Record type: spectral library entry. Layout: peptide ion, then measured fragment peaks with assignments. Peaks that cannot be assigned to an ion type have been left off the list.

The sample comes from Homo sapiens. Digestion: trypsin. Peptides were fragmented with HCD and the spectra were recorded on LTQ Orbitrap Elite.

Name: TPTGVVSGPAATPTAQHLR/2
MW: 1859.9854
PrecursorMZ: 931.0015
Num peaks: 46
159.077 3 int TG
171.113 14 a2
175.120 10 y1
181.098 4 b2-H2O
199.108 20 b2
226.119 3 int GPA
238.119 9 int PTG-H2O
240.135 4 int PAA
256.130 12 int PTG
258.146 8 int TGV
282.146 6 b3-H2O
288.204 4 y2
300.156 5 b3
313.152 6 int SGPA
339.168 14 b4-H2O
341.183 3 int VSGP
355.199 23 int PTGV
357.177 25 b4
425.264 6 y3
428.252 37 a5
438.236 17 b5-H2O
454.267 10 int PTGVV
456.246 37 b5
527.324 7 a6
537.303 11 b6-H2O
553.320 3 y4
555.314 11 b6
681.358 5 b8-H2O
699.372 3 b8
805.430 4 y7-NH3
822.460 35 y7
921.993 3 p-H2O++
923.508 20 y8
994.547 14 y9
1065.573 5 y10
1145.614 4 y11-NH3
1162.636 50 y11
1202.637 4 y12-NH3
1219.657 61 y12
1289.672 8 y13-NH3
1306.690 100 y13
1388.736 3 y14-NH3
1405.757 55 y14
1504.830 5 y15
1561.852 8 y16
1662.890 8 y17
Probability correct: 99%

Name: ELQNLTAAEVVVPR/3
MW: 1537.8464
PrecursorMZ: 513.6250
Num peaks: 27
155.082 9 int TA-H2O
158.093 10 y1-NH3
171.150 13 int VV-CO
173.093 7 int TA
175.120 66 y1
197.129 19 int VP
199.145 7 int VV
200.140 7 int NL-CO
201.088 12 int AE
201.125 13 int EV-CO
215.139 12 a2
225.125 10 b2-H2O
228.135 11 int NL
229.118 17 int EV
243.109 9 int QN
255.146 47 y2-NH3
272.173 100 y2
300.157 11 int AEV
353.182 12 b3-H2O
371.242 30 y3
467.228 8 b4-H2O
470.311 72 y4
569.380 33 y5
580.311 9 b5-H2O
698.424 23 y6
769.459 10 y7
840.496 11 y8
Probability correct: 99%

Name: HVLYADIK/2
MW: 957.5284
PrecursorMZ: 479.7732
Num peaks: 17
129.103 87 y1-H2O
130.087 54 y1-NH3
136.076 53 immonium Y
147.113 77 y1
209.140 100 a2
237.135 79 b2
249.160 15 int LY-CO
260.198 51 y2
277.156 14 int LY
332.210 35 b3-H2O
350.136 21 int YAD
350.219 6 b3
375.227 5 y3
463.224 34 int LYAD
513.285 6 b4
699.346 19 b6
722.411 15 y6
Probability correct: 99%